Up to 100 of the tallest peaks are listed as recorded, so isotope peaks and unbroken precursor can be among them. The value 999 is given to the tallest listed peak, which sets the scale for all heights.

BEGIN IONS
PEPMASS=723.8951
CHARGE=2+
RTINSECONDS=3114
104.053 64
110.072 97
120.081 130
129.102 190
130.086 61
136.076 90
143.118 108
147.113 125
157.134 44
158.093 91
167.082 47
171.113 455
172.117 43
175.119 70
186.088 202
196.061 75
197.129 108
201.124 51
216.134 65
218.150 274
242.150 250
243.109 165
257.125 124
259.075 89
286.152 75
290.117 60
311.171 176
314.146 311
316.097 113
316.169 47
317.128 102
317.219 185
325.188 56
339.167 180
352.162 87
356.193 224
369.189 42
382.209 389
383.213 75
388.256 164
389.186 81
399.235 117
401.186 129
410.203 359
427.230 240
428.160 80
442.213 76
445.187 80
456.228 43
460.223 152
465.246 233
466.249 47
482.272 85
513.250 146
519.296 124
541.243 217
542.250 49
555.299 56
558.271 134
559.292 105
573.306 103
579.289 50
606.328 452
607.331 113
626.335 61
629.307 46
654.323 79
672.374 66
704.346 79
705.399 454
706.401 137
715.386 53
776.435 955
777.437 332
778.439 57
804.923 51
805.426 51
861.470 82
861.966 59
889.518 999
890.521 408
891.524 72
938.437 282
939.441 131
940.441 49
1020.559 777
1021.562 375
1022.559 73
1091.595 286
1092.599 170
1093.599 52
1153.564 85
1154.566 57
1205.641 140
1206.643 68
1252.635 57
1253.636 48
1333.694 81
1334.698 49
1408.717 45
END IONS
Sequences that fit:
#1 LGANAMLAVSMAVAK (prob. 99%)
Modified residues: none
Calculated mass: 1445.7734 Da
Intensity explained: 71%
Protein match: Enolase (eno, Q0KCE2)
Species: Cupriavidus necator
Precursor neutral mass: 1445.776 Da
Peak annotations: 147.11 [y1] | 218.15 [y2] | 317.22 [y3] | 388.26 [y4] | 519.30 [y5] | 606.33 [y6] | 705.40 [y7] | 776.44 [y8] | 889.52 [y9] | 1020.56 [y10] | 1091.60 [y11] | 1205.64 [y12] | 1333.69 [y14] | 171.11 [b2] | 242.15 [b3] | 356.19 [b4] | 427.23 [b5] | 558.27 [b6] | 129.10 [y1-H2O] | 130.09 [y1-NH3] | 201.12 [y2-NH3] | 339.17 [b4-NH3] | 410.20 [b5-NH3] | 541.24 [b6-NH3] | 654.32 [b7-NH3] | 143.12 [a2] | 399.24 [a5] | 715.39 [prec-NH3++] | 158.09 [int(AN-CO)] | 186.09 [int(AN)] | 243.11 [int(GAN)] | 257.13 [int(ANA)] | 290.12 [int(SMA)] | 314.15 [int(GANA)] | 316.17 [int(AML)] | 317.13 [int(NAM)] | 389.19 [int(AVSM)] | 104.05 [Imm-M] | 172.12 [b2 isotope] | 542.25 [b6-NH3 isotope] | 607.33 [y6 isotope] | 706.40 [y7 isotope] | 777.44 [y8 isotope] | 778.44 [y8 2nd isotope] | 890.52 [y9 isotope] | 891.52 [y9 2nd isotope] | 1021.56 [y10 isotope] | 1022.56 [y10 2nd isotope] | 1092.60 [y11 isotope] | 1093.60 [y11 2nd isotope] | 1206.64 [y12 isotope] | 1334.70 [y14 isotope]

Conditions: The biological source of the sample is Cupriavidus necator H16. Proteolytic enzyme: trypsin. Note that the data were acquired on Q Exactive HF with HCD fragmentation.